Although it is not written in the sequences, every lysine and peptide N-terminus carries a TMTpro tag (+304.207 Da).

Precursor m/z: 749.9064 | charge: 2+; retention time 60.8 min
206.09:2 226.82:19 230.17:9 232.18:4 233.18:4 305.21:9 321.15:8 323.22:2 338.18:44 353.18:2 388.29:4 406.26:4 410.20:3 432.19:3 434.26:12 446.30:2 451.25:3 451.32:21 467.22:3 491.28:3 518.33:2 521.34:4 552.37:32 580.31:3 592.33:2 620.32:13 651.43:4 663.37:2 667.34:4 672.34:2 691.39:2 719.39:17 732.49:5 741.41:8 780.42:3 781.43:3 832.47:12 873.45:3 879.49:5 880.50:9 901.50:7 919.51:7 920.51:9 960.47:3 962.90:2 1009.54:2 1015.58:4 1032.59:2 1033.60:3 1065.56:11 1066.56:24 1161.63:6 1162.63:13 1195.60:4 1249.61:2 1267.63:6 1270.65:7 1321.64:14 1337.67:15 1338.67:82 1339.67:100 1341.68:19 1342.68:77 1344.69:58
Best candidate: EGEVISIEYR
Conf.: high
Mods: only the fixed ones
Calculated mass: 1497.8000 Da
Error: -1.1 ppm
Matched intensity: 23%
From protein: histidine kinase (Bd1657, Q6MMH4)
Protein's organism: Bdellovibrio bacteriovorus
Measured neutral mass: 1497.798 Da
Order not shown by the fragments: Y9-R10
Peak labels: 305.21 = cleaved tag | 321.15 = y_2-NH3 | 338.18 = y_2 | 406.26 = a_1 | 434.26 = b_1 | 467.22 = y_3 | 491.28 = b_2 | 580.31 = y_4 | 592.33 = a_3 | 620.32 = b_3 | 667.34 = y_5 | 691.39 = a_4 | 719.39 = b_4 | 780.42 = y_6 | 832.47 = b_5 | 879.49 = y_7 | 901.50 = b_6-H2O | 919.51 = b_6 | 1032.59 = b_7 | 1065.56 = y_9 | 1161.63 = b_8

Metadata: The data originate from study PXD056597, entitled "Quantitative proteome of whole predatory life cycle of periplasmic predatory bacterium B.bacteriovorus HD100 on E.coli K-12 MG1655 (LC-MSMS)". Source organism: Bdellovibrio bacteriovorus HD100. Experimental condition: strain: HD100 and K-12 MG1655; material: cell pellet; genotype: wild type; medium: Ca/HEPES buffer. Digest: trypsin. Run on Orbitrap Fusion Lumos.